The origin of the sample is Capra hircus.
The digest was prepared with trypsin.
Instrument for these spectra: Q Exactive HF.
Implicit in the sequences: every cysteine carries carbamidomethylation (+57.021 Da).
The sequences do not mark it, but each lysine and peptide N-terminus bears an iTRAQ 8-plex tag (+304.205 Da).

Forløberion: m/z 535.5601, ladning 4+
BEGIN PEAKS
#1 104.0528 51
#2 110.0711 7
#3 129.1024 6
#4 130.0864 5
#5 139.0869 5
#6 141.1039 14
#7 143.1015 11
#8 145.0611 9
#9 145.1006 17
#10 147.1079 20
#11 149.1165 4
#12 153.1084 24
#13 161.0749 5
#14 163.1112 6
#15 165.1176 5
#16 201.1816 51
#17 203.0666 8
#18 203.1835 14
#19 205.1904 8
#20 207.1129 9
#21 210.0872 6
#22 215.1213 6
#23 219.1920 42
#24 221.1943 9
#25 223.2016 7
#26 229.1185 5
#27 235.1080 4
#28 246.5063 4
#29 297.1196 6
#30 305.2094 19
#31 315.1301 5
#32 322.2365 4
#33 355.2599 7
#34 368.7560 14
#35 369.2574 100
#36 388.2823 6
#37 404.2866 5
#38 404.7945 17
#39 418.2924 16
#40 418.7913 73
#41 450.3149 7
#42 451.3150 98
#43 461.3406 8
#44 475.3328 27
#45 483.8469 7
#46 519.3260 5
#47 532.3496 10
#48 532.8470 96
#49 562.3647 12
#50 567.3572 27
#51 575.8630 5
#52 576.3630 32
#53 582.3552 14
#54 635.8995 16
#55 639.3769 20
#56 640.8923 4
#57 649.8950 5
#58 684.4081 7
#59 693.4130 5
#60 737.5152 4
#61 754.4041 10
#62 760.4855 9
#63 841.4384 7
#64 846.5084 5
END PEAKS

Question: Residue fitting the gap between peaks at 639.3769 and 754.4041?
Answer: Gap: 115.0272 | Match: asparagine (N) with deamidation | Residue mass: 115.0269

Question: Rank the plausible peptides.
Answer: KVLDSFSN(deam)GMK
Confidence: 99%

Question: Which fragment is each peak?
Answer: b1++ at 369.2574, y1 at 451.3150, b4++ at 532.8470, b2++ at 418.7913, imm. M at 104.0528, b5++ at 576.3630, b5-H2O++ at 567.3572, b3++ at 475.3328, y3 at 639.3769, whole tag at 305.2094, y2 at 582.3552, y4 at 754.4041, internal SF-CO at 207.1129, internal DS at 203.0666, b7-H2O++ at 684.4081, y5 at 841.4384, b6++ at 649.8950, internal LD at 229.1185, b7++ at 693.4130, internal SF at 235.1080, b1 at 737.5152, b6-H2O++ at 640.8923

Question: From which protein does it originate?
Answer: Hemoglobin subunit beta-A (P02077), residues 65 to 75 (shared; other genes: 6).

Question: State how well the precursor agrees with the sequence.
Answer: m/z calculated: 535.5616. Resulting error: -2.8 ppm.

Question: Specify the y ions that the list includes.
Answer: y1, y2, y3, y4 and y5.